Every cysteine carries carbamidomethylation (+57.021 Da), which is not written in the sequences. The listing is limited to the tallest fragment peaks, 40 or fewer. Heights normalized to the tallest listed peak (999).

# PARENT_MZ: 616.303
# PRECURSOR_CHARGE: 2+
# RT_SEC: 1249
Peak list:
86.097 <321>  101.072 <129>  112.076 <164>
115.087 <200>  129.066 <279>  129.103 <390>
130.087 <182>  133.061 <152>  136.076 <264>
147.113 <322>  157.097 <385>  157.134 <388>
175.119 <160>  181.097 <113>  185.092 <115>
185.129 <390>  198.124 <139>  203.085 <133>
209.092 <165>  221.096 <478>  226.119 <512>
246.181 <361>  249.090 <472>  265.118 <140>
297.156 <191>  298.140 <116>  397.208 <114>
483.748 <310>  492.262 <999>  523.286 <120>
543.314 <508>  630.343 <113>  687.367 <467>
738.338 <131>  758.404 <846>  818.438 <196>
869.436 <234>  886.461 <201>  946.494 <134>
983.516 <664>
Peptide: M[Oxidation]TPQAGSPAEVK, near certain
Modified residues: oxidation on M1; Formula: C51H86N14O19S; Calculated mass: 1230.5914 Da; Species: Sparus aurata; Precursor neutral mass: 1230.591 Da
Ion assignments: 147.113: y1 | 246.181: y2 | 543.314: y5 | 630.343: y6 | 687.367: y7 | 758.404: y8 | 886.461: y9 | 983.516: y10 | 492.262: y10^2 | 249.090: b2 | 129.103: y1-H2O | 130.087: y1-NH3 | 869.436: y9-NH3 | 483.748: y10-NH3^2 | 185.092: b2-CH4SO | 221.096: a2 | 129.066: AG internal | 198.124: PQ-CO internal | 226.119: PQ internal | 297.156: PQA internal | 298.140: PAE internal | 397.208: PAEV internal | 101.072: imm. Q

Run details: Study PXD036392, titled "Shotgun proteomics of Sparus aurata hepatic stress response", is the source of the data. Species: Sparus aurata. Conditions of this sample: material: liver; trial: net handling; time: 45 days. Digest: trypsin. Recorded on Q Exactive.